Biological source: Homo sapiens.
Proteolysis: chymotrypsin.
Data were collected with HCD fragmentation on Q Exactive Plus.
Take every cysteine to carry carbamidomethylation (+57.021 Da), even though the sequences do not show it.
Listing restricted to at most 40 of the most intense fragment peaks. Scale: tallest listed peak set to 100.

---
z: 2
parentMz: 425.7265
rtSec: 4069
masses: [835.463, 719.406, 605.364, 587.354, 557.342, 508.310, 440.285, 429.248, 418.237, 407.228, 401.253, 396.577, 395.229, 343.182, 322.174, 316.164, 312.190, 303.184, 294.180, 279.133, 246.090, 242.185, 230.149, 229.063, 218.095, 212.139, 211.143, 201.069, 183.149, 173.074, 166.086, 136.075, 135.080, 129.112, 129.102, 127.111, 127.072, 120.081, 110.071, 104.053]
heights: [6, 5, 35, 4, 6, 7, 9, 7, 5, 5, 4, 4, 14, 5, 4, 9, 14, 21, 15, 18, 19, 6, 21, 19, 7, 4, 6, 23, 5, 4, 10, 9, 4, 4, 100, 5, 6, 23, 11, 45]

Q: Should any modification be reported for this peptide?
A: No, none to report.

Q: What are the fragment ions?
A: [(166.086, "y1 +F"), (294.180, "y2 +K"), (395.229, "y3 +T"), (508.310, "y4 +L"), (605.364, "y5 +P"), (303.184, "y5 2+"), (719.406, "y6 +N"), (246.090, "b2 +MN"), (587.354, "y5-H2O"), (229.063, "b2-NH3"), (218.095, "a2"), (183.149, "internal PL-CO"), (211.143, "internal PL"), (212.139, "internal TK-H2O"), (230.149, "internal TK"), (312.190, "internal PLT"), (440.285, "internal PLTK"), (104.053, "imm M"), (120.081, "imm F")]

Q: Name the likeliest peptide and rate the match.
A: MNPLTKF 99%

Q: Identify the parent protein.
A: Vesicular glutamate transporter 1 (SLC17A7, Q9P2U7), residues 285 to 291.